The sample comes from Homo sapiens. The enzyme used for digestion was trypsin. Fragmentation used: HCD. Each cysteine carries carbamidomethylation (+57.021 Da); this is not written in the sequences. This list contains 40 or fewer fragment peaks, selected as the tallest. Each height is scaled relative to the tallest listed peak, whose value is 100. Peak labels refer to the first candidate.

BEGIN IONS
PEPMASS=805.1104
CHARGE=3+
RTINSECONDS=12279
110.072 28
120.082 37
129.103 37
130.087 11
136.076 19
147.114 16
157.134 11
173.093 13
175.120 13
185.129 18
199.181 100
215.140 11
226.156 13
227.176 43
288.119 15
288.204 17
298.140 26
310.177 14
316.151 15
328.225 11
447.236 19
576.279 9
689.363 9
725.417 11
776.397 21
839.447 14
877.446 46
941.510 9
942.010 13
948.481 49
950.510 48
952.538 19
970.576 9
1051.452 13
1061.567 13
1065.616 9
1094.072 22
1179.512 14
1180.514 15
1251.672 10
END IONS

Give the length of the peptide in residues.
21 amino acid residues.

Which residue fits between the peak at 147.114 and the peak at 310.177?
The gap amounts to 163.063; the matching residue is tyrosine (Y) at residue mass 163.063.

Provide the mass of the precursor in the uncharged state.
Using (m/z − 1.00728) × 3, the mass is 2412.309 Da.

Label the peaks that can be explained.
H immonium at 110.072, y1-H2O at 129.103, y1-NH3 at 130.087, Y immonium at 136.076, y1 at 147.114, internal-LA-CO at 157.134, internal-TA at 173.093, internal-LA at 185.129, a2 at 199.181, internal-IT at 215.140, internal-PK at 226.156, b2 at 227.176, internal-TAD at 288.119, y2 at 310.177, b3 at 328.225, y3 at 447.236, y4 at 576.279, y5 at 689.363, internal-PKKELE at 725.417, y6 at 776.397, y7 at 877.446, y16-H2O^2 at 941.510, y16-NH3^2 at 942.010, y8 at 948.481, y16^2 at 950.510, y9 at 1061.567, y19^2 at 1094.072

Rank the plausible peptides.
IITADPKKELENLATSLEHYK (0.99)

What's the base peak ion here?
The peak at m/z 199.181 is the ion a2, which here means the first 2 residues (II), charge 1+, minus CO.